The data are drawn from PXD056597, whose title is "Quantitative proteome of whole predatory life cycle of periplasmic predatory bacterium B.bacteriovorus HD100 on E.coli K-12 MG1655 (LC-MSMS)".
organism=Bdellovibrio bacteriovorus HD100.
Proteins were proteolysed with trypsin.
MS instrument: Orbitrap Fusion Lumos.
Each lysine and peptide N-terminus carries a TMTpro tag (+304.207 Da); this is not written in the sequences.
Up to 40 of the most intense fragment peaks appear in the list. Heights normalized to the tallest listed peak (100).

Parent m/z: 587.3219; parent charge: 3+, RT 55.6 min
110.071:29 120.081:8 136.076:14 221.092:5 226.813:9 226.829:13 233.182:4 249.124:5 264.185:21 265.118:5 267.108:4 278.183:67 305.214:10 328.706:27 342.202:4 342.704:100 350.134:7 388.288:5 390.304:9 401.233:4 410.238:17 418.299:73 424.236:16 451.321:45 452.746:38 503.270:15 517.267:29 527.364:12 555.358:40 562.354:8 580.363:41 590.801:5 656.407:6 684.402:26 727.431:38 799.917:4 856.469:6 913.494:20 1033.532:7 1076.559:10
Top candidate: LHEYGEFEK
Match confidence: very strong, 99%
Formula: C69[13C]14H124N14[15N]4O23
Calculated mass: 1758.9438 Da
Mass error: +0.1 ppm
Intensity explained: 84%
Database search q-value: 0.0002
Order taken from the database: none
What each peak is:
| m/z | ion |
|---|---|
| 451.321 | y1 |
| 580.363 | y2 |
| 727.431 | y3 |
| 856.469 | y4 |
| 913.494 | y5 |
| 1076.559 | y6 |
| 418.299 | b1 |
| 555.358 | b2 |
| 278.183 | b2++ |
| 684.402 | b3 |
| 342.704 | b3++ |
| 424.236 | b4++ |
| 452.746 | b5++ |
| 1033.532 | b6 |
| 517.267 | b6++ |
| 590.801 | b7++ |
| 562.354 | y2-H2O |
| 390.304 | a1 |
| 527.364 | a2 |
| 656.407 | a3 |
| 221.092 | int YG |
| 267.108 | int HE |
| 350.134 | int EYG |
| 110.071 | Imm-H |
| 120.081 | Imm-F |
| 136.076 | Imm-Y |
| 305.214 | intact tag |